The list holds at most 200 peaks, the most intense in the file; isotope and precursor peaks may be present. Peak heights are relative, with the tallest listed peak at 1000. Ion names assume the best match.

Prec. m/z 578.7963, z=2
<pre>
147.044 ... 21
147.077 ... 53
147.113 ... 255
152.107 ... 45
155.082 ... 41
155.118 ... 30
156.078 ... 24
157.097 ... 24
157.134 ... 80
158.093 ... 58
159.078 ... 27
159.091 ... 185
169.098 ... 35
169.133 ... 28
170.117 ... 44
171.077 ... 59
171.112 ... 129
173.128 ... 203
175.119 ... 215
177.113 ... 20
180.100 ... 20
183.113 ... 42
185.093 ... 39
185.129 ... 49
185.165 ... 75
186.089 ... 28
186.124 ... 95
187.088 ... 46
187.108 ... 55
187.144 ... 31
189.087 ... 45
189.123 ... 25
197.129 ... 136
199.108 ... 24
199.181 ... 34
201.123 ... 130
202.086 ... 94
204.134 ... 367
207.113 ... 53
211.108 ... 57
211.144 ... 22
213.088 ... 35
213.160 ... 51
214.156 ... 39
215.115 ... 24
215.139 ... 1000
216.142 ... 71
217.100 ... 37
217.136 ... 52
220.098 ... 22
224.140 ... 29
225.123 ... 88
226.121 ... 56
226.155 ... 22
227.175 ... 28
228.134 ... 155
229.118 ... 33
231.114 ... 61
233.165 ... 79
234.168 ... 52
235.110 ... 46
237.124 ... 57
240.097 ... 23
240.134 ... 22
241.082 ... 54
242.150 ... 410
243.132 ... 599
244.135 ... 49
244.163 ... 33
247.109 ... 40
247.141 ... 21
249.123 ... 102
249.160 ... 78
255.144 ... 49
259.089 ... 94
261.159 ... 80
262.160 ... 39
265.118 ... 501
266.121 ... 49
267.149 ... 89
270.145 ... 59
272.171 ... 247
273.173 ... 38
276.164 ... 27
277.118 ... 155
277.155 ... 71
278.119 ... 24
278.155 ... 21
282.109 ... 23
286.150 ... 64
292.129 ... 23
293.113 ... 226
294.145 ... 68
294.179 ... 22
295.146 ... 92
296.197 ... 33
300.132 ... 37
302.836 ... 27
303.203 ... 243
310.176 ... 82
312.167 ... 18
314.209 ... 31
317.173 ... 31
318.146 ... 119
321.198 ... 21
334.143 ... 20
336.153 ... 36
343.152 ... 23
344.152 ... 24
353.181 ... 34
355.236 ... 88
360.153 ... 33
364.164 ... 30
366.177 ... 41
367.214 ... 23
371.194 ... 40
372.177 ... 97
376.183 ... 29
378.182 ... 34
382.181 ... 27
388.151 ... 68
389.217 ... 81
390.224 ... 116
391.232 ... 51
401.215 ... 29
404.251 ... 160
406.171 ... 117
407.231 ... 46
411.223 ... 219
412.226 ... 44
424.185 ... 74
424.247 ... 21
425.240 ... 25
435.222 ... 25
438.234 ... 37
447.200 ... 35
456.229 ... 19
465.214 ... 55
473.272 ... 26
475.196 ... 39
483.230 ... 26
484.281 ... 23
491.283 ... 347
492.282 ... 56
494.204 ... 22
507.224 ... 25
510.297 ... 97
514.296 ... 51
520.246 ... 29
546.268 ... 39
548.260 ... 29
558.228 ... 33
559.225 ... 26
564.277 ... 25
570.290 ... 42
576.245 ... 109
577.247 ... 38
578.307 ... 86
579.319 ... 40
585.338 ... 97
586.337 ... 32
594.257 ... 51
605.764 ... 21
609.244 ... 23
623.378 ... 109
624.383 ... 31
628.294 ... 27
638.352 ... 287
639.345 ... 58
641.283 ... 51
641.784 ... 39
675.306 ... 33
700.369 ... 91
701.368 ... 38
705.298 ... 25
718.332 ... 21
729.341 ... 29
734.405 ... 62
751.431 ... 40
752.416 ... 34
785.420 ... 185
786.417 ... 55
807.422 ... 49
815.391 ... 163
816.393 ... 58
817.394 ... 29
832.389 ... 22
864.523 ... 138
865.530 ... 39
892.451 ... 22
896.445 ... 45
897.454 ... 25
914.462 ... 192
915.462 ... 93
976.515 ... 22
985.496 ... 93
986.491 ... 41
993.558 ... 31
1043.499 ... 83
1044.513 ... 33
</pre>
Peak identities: 147.11 = y1, 186.12 = y2-H2O, 187.11 = y2-NH3, 204.13 = y2, 215.14 = a2, 216.14 = a2 iso1, 225.12 = b2-H2O, 243.13 = b2, 244.14 = b2 iso1, 303.20 = y3, 318.15 = internal FST-H2O, 336.15 = internal FST, 372.18 = b3, 404.25 = y4, 424.19 = internal EFF, 435.22 = internal FSTV, 473.27 = y5-H2O, 491.28 = y5, 492.28 = y5 iso1, 570.29 = precursor-NH3²⁺, 638.35 = y6, 785.42 = y7, 786.42 = y7 iso1, 896.45 = y8-H2O, 897.45 = y8-H2O iso1, 914.46 = y8, 915.46 = y8 iso1, 1043.50 = y9
Peptide: LEEFFSTVGK (prob. 99%)
Precursor error: -2.7 ppm
Bonds covered: 9 of 9
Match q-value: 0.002
Protein's organism: Homo sapiens
Measured neutral mass: 1155.578 Da
Specificity: one end was not made by the enzyme
Order not fixed by the main ion series: none

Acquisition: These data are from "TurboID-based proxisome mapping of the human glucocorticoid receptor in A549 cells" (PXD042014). Origin (species): Homo sapiens. Experimental condition: strain: A549; material: cells; extract: streptavidin pull-down of biotinylated proteins. Proteolytic enzyme: trypsin. Instrument: Q Exactive HF; fragmentation: HCD.